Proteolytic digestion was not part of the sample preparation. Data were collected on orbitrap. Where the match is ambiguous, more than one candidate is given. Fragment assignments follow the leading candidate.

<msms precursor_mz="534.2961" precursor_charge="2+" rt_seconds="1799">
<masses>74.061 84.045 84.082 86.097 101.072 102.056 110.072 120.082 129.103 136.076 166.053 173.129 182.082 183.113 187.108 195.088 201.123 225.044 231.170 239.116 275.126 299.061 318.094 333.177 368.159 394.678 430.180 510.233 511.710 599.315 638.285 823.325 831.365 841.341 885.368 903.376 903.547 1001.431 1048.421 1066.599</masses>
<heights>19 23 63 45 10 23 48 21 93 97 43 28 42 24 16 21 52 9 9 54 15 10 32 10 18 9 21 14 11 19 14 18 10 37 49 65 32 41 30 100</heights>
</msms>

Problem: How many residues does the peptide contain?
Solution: Peptide length = 10 residues.

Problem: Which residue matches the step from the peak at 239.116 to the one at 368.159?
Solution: Gap of 129.043 observed, consistent with residue mass 129.043 for glutamate (E).

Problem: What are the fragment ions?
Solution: 74.061 is a(1), 84.045 is immonium E-H2O, 84.082 is immonium K-NH3, 86.097 is immonium L/I, 101.072 is immonium Q, 102.056 is immonium E, 110.072 is immonium H, 231.170 is y(2), 239.116 is b(2), 368.159 is b(3), 510.233 is b(5), 638.285 is b(6)

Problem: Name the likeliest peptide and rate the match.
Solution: THEAAQKAVL, high

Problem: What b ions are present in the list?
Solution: b2, b3, b5 and b6.

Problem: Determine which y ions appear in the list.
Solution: y2.